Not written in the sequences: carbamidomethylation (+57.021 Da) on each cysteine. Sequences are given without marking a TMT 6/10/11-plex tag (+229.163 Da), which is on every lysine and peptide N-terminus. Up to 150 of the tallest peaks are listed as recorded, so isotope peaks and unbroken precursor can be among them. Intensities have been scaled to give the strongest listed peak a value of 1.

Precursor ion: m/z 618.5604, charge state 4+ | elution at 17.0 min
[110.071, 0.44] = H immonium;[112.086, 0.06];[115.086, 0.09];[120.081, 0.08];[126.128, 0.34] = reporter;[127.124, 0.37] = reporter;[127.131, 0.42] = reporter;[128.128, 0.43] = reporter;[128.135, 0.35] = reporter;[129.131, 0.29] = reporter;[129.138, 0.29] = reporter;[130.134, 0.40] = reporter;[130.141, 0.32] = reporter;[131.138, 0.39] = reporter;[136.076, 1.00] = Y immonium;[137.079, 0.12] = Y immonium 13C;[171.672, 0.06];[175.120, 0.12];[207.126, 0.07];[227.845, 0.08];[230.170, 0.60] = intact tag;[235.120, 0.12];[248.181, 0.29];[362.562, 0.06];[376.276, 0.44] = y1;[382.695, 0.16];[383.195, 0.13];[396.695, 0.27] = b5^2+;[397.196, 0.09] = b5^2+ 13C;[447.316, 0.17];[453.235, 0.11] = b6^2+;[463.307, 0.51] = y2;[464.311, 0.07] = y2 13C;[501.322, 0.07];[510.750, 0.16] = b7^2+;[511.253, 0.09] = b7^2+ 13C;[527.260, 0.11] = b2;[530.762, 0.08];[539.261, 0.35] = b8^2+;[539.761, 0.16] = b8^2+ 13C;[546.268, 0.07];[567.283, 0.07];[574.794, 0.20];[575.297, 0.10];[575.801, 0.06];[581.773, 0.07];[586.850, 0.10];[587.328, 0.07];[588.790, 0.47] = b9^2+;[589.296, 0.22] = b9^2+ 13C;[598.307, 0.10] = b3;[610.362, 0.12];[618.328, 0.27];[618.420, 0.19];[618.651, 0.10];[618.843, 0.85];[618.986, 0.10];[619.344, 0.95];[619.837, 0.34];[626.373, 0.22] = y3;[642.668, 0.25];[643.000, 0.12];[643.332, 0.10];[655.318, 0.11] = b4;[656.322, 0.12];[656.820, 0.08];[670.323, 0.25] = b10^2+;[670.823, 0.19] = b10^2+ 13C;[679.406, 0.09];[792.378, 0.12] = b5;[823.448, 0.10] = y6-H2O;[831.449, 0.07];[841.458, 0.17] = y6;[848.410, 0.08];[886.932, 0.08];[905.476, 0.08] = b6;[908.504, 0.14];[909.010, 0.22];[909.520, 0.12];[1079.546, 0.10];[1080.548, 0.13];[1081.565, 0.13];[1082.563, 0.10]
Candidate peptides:
1. CHAGHLN(+0.98)GVYYQGGTYSK 0.99
Elemental formula: C104[13C]8H165N27[15N]2O32S | Mass error: +0.8 ppm | Explained intensity: 58% | Backbone bonds with an ion: 13 of 17 | Taxon: Homo sapiens | Order not shown by the fragments: C1-H2, Y11-Q12, G13-T15

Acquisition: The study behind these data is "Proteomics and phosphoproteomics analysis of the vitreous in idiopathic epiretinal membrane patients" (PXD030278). Source organism: Homo sapiens. Experimental condition: material: vitreous humor. Digested with trypsin. Mass spectrometer Orbitrap Exploris 480, fragmentation HCD.